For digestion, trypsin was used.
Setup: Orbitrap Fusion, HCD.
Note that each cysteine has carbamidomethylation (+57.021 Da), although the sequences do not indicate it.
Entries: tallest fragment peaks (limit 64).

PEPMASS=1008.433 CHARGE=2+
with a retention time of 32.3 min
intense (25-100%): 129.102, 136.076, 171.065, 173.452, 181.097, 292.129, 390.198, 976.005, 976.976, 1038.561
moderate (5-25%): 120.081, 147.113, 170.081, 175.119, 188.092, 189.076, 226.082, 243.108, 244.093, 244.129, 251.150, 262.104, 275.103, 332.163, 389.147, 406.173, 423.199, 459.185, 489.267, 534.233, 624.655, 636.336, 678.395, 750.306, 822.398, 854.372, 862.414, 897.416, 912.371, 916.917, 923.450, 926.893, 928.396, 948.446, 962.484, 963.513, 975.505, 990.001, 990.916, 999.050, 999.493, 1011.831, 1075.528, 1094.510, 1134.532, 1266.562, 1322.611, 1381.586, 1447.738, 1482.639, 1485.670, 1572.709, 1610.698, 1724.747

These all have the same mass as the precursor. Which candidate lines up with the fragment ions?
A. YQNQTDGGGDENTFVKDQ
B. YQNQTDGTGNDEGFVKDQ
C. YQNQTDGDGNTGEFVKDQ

Select C (YQNQTDGDGNTGEFVKDQ). The number of matched b and y ions is 14 for A, 15 for B and 17 for C.

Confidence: confident, 99%
Marked peaks: 262.104 = y2+, 390.198 = y3+, 489.267 = y4+, 636.336 = y5+, 822.398 = y7+, 923.450 = y8+, 1094.510 = y10+, 1266.562 = y12+, 1381.586 = y13+, 1482.639 = y14+, 1610.698 = y15+, 1724.747 = y16+, 926.893 = y17++, 292.129 = b2+, 406.173 = b3+, 534.233 = b4+, 750.306 = b6+, 244.093 = y2-H2O+, 275.103 = b2-NH3+, 389.147 = b3-NH3+, 243.108 = int. QN, 244.129 = int. KD, 459.185 = int. NQTD, 120.081 = F immonium, 136.076 = Y immonium